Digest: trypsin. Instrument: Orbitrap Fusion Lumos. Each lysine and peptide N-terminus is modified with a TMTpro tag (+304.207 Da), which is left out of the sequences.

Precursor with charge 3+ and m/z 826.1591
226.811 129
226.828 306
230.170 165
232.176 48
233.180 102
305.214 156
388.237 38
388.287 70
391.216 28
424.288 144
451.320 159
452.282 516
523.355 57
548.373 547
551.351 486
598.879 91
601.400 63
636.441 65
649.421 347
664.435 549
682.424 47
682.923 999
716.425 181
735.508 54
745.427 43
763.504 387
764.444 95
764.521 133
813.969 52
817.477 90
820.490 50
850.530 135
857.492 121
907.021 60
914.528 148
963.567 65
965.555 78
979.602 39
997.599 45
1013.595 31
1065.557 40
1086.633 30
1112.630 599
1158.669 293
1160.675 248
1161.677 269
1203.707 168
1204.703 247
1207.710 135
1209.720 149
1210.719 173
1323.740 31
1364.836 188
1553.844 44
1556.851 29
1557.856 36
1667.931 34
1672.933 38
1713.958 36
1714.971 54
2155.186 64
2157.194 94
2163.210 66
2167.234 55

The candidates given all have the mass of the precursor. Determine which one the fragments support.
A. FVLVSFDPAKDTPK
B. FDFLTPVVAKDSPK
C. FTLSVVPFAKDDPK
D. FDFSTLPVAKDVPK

Answer: A
b and y ions matched in the spectrum: 20 for A, 4 for B, 5 for C and 5 for D.

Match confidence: confident
Matched peaks:
y1: 451.320
y2: 548.373
y3: 649.421
y4: 764.444
y5++: 598.879
y7: 1364.836
y7++: 682.923
y9++: 813.969
y10: 1713.958
y10++: 857.492
y11++: 907.021
y12++: 963.567
b1: 452.282
b2: 551.351
b3: 664.435
b4: 763.504
b5: 850.530
b6: 997.599
b7: 1112.630
b11++: 914.528
b6-H2O: 979.602
a1: 424.288
a2: 523.355
a3: 636.441
a4: 735.508
precursor-NH3+++: 820.490
int. PAK: 601.400
int. DPAK: 716.425
int. PAKDT: 817.477
tag ion: 305.214
y10 isotope: 1714.971